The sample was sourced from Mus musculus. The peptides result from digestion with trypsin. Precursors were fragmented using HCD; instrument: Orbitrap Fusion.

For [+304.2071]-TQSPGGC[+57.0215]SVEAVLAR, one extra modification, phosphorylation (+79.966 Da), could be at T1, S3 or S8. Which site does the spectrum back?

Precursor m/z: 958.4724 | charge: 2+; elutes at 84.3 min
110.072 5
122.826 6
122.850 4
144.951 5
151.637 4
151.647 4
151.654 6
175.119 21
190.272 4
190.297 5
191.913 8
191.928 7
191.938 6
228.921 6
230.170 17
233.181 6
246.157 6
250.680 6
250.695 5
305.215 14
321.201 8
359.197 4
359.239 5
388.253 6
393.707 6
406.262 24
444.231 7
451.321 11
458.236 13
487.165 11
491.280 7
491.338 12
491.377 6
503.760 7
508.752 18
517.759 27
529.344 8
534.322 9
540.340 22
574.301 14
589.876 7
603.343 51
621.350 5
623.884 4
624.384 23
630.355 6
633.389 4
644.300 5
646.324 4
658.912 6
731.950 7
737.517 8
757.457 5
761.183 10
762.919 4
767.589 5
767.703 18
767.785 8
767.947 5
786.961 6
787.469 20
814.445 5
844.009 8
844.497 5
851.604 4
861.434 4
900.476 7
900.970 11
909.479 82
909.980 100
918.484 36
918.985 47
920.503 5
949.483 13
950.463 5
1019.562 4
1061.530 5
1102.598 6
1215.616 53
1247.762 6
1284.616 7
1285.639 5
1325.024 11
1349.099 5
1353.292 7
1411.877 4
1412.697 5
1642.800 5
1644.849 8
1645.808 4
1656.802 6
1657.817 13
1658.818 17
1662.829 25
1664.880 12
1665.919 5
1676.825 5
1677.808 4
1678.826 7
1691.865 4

The site of modification is S3; the peptide is [+304.2071]-TQS[+79.9663]PGGC[+57.0215]SVEAVLAR. Fits S3, not T1: b1 at 406.262 and b2 at 534.322. y8 at 844.497, y10 at 1061.530 and y12 at 1215.616 can be explained by S3 but not by S8.

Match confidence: 0.99
Ions assigned:
m/z 909.98: parent-98^2+i
m/z 909.48: parent-98^2
m/z 1215.62: y12
m/z 603.34: b3-98
m/z 406.26: b1
m/z 175.12: y1
m/z 305.22: whole tag
m/z 534.32: b2
m/z 529.34: y5
m/z 1284.62: y13-98
m/z 246.16: y2
m/z 1061.53: y10
m/z 844.50: y8
m/z 1412.70: y14-98
m/z 814.45: b6-98
m/z 359.24: y3
m/z 757.46: y7